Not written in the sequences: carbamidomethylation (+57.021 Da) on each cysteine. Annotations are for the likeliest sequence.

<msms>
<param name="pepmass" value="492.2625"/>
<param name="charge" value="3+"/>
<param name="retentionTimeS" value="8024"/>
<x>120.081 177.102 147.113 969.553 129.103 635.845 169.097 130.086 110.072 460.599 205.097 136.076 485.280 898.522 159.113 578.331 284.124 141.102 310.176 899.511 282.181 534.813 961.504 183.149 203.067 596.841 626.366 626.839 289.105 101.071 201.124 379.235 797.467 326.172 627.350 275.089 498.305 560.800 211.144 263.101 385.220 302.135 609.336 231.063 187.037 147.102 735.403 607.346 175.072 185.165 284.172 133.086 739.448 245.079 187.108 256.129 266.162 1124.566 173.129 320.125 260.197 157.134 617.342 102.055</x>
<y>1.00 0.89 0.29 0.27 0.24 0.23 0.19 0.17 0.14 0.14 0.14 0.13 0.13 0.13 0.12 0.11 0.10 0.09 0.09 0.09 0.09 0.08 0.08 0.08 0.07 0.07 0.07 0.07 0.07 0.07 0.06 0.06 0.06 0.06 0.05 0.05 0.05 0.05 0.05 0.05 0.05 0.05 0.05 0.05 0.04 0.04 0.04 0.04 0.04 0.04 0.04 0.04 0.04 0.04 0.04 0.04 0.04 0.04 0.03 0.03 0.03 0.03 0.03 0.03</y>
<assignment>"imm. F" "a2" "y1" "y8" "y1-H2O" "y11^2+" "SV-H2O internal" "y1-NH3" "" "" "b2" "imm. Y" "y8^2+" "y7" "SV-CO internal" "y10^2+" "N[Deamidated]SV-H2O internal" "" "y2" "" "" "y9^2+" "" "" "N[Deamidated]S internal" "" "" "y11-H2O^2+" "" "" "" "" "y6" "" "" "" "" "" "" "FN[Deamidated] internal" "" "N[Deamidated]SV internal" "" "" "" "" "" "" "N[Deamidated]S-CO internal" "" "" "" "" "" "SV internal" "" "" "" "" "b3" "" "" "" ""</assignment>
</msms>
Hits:
  GFN[Deamidated]SVATARIFYK | confident
Molecular formula: C69H103N17O19; Monoisotopic mass: 1473.7616 Da; Share of listed intensity explained: 68%; Backbone bonds with an ion: 8 of 12; Protein match: Epoxide hydrolase 1 (EPHX1, P07099); Protein positions: 198-210; Protein's organism: Homo sapiens; Neutral mass: 1473.766 Da

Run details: The specimen is from Homo sapiens. Recorded for this sample: method: Q Exactive, LC-MS/MS. The digesting enzyme was trypsin. Fragmentation used: HCD.